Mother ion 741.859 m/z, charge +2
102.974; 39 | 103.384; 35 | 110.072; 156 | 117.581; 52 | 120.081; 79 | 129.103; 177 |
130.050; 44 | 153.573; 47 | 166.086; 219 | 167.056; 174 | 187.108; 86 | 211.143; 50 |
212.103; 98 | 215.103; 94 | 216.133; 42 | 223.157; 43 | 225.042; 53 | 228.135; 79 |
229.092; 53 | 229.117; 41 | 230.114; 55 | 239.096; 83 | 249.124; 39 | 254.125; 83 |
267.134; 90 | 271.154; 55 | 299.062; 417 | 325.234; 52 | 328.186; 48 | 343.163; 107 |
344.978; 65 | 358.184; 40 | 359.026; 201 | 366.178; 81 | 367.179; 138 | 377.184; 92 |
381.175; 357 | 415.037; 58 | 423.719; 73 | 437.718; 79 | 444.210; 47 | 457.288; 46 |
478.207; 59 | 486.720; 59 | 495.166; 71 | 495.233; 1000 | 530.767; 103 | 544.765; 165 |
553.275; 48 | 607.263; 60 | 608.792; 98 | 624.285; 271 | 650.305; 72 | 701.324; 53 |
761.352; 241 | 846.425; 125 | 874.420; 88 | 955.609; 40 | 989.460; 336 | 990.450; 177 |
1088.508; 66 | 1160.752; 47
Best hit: NRSHEHIDVQTF (confidence 99%)
Elemental formula: C63H95N21O21
Monoisotopic mass: 1481.7011 Da
Share of listed intensity explained: 49%
Bond coverage: 9 of 11
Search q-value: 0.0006
From protein: Penicillin-binding protein activator LpoB (NITMOv2_3177, A0A0K2GF46)
Residues: 85-96
Organism: Nitrospira moscoviensis
Measured neutral mass: 1481.703 Da
Residues whose order the peaks leave open: N1-R2, H4-E5
Ion assignments: b6++ (381.18), b8 (989.46), b5 (624.29), b6 (761.35), y1 (166.09), b9++ (544.77), H immonium (110.07), internal DVQ (343.16), b10++ (608.79), internal QT-H2O (212.10), internal DV (215.10), y3-H2O (377.18), y2 (267.13), b7 (874.42), internal DV-CO (187.11), b2-NH3 (254.13), internal HID (366.18), b7++ (437.72), F immonium (120.08), internal VQ (228.14), b11-H2O++ (650.31), b9 (1088.51), b5-NH3 (607.26), b8-NH3++ (486.72), internal QT (230.11), b2 (271.15), internal IDV (328.19), internal DVQT (444.21), internal ID (229.12), b3 (358.18), y2-H2O (249.12)

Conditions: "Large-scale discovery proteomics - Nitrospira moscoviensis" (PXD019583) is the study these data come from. The sample under study is from Nitrospira moscoviensis. Protease for the digest: chymotrypsin. Analysis was carried out on Q Exactive.